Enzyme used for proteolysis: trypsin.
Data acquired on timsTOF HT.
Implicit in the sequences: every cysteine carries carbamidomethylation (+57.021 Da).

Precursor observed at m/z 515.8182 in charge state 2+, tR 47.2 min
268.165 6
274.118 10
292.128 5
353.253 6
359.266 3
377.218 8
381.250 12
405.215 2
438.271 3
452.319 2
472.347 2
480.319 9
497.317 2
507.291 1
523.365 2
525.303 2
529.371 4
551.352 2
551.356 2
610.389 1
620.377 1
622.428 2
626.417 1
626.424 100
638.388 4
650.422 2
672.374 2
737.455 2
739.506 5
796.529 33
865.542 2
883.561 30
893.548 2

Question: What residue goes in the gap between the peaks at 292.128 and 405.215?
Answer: Taking the difference yields 113.087, in agreement with leucine or isoleucine (L/I), residue mass 113.084.

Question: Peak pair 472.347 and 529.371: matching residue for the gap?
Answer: gap=57.024; residue=glycine (G); residue mass=57.021

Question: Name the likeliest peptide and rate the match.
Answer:
  FSGLPGLIVK, confident

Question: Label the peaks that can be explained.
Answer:
  268.165 GLP internal
  274.118 b3-H2O
  292.128 b3
  359.266 y3
  377.218 a4
  381.250 LPGL internal
  405.215 b4
  472.347 y4
  480.319 PGLIV internal
  529.371 y5
  626.424 y6
  672.374 b7
  739.506 y7
  796.529 y8
  865.542 y9-H2O
  883.561 y9

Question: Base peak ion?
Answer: You are looking at y6 at m/z 626.424, which corresponds to the last 6 residues (PGLIVK), charge 1+.

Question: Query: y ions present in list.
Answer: y3, y4, y5, y6, y7, y8 and y9.

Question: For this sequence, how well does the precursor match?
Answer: That is an error of -0.4 ppm, since the calculated m/z is 515.8184.

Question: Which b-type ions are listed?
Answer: b3, b4 and b7.